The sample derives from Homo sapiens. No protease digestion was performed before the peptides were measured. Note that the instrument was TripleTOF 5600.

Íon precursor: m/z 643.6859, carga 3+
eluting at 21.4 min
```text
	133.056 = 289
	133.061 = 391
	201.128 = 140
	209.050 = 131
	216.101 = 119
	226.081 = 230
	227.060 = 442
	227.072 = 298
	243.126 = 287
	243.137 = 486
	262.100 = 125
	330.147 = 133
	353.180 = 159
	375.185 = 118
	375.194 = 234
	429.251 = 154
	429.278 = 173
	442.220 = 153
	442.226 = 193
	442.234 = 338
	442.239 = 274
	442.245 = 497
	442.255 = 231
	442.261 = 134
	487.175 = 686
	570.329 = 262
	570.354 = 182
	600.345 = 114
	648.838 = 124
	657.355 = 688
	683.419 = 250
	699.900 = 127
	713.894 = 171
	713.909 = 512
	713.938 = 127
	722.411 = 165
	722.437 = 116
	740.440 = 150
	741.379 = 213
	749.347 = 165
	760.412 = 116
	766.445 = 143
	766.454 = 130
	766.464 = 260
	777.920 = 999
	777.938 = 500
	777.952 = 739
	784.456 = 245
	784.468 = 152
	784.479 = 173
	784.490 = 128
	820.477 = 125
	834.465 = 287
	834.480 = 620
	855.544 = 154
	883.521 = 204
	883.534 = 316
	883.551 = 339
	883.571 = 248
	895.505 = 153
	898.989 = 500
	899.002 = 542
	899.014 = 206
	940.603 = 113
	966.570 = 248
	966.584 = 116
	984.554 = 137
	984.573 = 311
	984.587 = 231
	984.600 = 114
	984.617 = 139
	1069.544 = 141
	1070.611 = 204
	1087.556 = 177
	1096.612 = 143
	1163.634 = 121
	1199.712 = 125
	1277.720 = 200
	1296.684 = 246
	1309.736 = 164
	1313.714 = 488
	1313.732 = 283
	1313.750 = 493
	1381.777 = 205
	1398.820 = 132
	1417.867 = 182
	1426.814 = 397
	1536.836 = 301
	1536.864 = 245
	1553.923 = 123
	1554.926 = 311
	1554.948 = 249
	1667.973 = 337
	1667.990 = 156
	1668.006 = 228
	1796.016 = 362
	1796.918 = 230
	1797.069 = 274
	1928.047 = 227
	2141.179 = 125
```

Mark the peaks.
133.061 y1 +N, 262.100 y2 +E, 375.185 y3 +L, 442.239 b4, 570.329 b5 +K, 683.419 b6 +L, 784.468 b7 +T, 883.534 b8 +V, 984.587 b9 +T, 600.345 b11^2+ +SQ, 1313.714 b12 +N, 657.355 b12^2+, 1426.814 b13 +L, 713.909 b13^2+, 777.938 b14^2+ +Q, 1667.973 b15 +L, 834.480 b15^2+, 899.002 b16^2+ +E, 766.454 b7-H2O, 966.570 b9-H2O, 1296.684 b12-NH3, 648.838 b12-NH3^2+, 1536.836 b14-H2O, 855.544 a8

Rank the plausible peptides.
GRLDKLTVTSQNLQLEN (prob. 0.99)

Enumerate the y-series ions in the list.
y1, y2 and y3.

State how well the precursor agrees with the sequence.
The theoretical m/z is 643.6848, which gives an error of +1.6 ppm.

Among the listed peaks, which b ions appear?
b4, b5, b6, b7, b8, b9, b11, b12, b13, b14, b15 and b16.